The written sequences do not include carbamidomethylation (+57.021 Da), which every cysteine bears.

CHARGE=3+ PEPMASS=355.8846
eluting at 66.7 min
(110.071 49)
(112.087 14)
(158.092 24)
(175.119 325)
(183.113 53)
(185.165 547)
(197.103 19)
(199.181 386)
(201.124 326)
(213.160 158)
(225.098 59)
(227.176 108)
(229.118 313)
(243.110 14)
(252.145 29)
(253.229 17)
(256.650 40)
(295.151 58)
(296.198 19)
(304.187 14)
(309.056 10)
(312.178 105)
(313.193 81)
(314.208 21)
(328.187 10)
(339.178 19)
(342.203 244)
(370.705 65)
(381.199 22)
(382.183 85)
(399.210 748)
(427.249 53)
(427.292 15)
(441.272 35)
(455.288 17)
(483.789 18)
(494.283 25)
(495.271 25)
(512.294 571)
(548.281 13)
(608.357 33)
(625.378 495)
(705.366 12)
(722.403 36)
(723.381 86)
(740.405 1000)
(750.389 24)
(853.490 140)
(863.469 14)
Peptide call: VLLDLLSHR
Match confidence: almost certain
Next best: -
Formula: C48H84N14O13
Calculated mass: 1064.6342 Da
Cleavages seen: 8 of 8
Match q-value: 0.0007
Order not shown by the fragments: none
Annotated peaks: 110.071 [imm. H], 112.087 [imm. R-NH3], 158.092 [y1-NH3], 175.119 [y1], 183.113 [internal LS-H2O], 185.165 [a2], 197.103 [internal SH-CO], 199.181 [internal LL-CO], 201.124 [internal LS], 213.160 [b2], 225.098 [internal SH], 227.176 [internal LL], 229.118 [internal LD], 256.650 [y4++], 295.151 [y2-NH3], 296.198 [internal LLS-H2O], 304.187 [y5-H2O++], 312.178 [y2], 313.193 [y5++], 314.208 [internal LLS], 342.203 [internal LLD], 370.705 [y6++], 381.199 [y3-H2O], 382.183 [y3-NH3], 399.210 [y3], 427.249 [y7++], 441.272 [b4], 455.288 [internal LLDL], 483.789 [y8++], 494.283 [y4-H2O], 495.271 [y4-NH3], 512.294 [y4], 608.357 [y5-NH3], 625.378 [y5], 723.381 [y6-NH3], 740.405 [y6], 853.490 [y7]

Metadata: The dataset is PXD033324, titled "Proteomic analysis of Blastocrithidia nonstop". The sample: organism: Blastocrithidia nonstop; strain: p57; material: cells; extract: tryptic peptides (FASP). Digestion of the proteins employed trypsin. Mass spectrometer: LTQ Orbitrap Elite. Fragmentation method: HCD.